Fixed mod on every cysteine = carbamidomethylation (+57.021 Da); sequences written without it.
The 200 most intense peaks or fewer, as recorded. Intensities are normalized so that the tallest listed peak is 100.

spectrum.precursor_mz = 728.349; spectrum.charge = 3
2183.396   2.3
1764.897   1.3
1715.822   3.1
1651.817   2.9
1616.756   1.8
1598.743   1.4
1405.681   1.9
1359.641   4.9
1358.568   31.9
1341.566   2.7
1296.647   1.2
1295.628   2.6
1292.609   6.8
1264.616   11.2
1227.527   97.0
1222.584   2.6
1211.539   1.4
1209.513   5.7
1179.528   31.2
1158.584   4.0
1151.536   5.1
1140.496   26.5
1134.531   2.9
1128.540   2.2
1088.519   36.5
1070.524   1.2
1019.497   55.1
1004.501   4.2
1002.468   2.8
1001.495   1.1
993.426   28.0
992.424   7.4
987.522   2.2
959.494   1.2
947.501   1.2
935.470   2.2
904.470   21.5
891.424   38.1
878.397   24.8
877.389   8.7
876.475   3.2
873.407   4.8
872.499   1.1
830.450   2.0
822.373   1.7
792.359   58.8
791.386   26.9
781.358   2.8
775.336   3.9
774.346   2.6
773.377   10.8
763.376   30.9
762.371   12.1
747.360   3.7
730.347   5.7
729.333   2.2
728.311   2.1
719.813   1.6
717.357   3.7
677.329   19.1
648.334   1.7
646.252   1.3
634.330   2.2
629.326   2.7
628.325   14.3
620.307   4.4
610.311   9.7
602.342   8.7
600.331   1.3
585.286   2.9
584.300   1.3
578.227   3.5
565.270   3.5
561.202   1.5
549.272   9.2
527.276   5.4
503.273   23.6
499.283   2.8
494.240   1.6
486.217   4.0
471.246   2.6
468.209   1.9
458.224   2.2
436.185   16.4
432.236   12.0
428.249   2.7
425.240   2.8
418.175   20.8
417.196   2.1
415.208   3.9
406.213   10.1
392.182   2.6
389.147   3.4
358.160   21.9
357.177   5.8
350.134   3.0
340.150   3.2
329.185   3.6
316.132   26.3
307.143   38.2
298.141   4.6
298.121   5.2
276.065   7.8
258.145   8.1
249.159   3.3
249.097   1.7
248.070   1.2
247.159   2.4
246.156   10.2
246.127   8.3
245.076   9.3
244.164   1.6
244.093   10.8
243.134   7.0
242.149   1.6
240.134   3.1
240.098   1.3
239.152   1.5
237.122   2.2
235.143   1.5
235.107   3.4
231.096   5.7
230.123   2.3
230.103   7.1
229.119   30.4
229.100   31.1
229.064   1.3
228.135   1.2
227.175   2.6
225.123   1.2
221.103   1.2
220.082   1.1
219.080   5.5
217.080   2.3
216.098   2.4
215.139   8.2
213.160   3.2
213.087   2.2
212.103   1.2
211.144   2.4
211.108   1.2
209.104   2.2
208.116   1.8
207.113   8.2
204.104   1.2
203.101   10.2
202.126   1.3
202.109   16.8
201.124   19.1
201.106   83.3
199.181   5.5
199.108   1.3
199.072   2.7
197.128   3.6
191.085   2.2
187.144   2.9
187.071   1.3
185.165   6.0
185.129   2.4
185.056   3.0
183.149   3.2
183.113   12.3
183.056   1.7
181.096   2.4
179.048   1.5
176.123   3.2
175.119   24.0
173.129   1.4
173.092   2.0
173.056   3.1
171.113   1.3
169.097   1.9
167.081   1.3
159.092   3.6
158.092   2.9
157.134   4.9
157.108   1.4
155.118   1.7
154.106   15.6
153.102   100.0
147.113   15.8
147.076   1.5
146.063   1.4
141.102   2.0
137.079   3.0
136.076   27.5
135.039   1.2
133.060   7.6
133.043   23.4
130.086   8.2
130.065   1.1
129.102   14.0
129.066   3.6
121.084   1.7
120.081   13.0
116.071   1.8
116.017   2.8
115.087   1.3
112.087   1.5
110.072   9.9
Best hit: RPCITYLDCIVN[Deamidated]GAIECK (confidence 99%)
Calculated monoisotopic mass: 2182.0221 Da
Explained intensity: 32%
Bonds covered: 14 of 17
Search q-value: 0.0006
Neutral mass: 2182.025 Da
Explained peaks: imm. R-NH3 at 112.09, y1-H2O at 129.10, y1-NH3 at 130.09, imm. C(cam) at 133.04, imm. Y at 136.08, imm. Y+i at 137.08, y1 at 147.11, internal-GAI at 242.15, internal-N[Deamidated]GA at 244.09, y2 at 307.14, internal-N[Deamidated]GAI at 357.18, internal-LDC at 389.15, internal-YLD at 392.18, y3-H2O at 418.18, y3 at 436.19, y9-NH3^2 at 494.24, a4 at 499.28, b4 at 527.28, y4 at 549.27, a5 at 600.33, b5-H2O at 610.31, y5 at 620.31, b5 at 628.33, b5+i at 629.33, y6 at 677.33, b6-H2O at 773.38, y7-NH3 at 775.34, b6 at 791.39, y7 at 792.36, y8-H2O at 873.41, a7 at 876.48, y8 at 891.42, b7 at 904.47, b8-H2O at 1001.50, b8-NH3 at 1002.47, y9 at 1004.50, b8 at 1019.50, a9 at 1151.54, b9 at 1179.53, a10 at 1264.62, b10 at 1292.61, b14-H2O at 1616.76

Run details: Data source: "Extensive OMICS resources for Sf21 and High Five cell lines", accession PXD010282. Species in the dataset: Spodoptera frugiperda and Trichoplusia ni. The sample: strain: Sf21; material: cells; extract: tryptic peptides, high pH reversed-phase prefractionated; method: MaxQuant Andromeda peak list, HCD FTMS. Proteins were subjected to digestion with trypsin. The peak lists were processed by MaxQuant, which moves fragments of known charge to their 1+ m/z.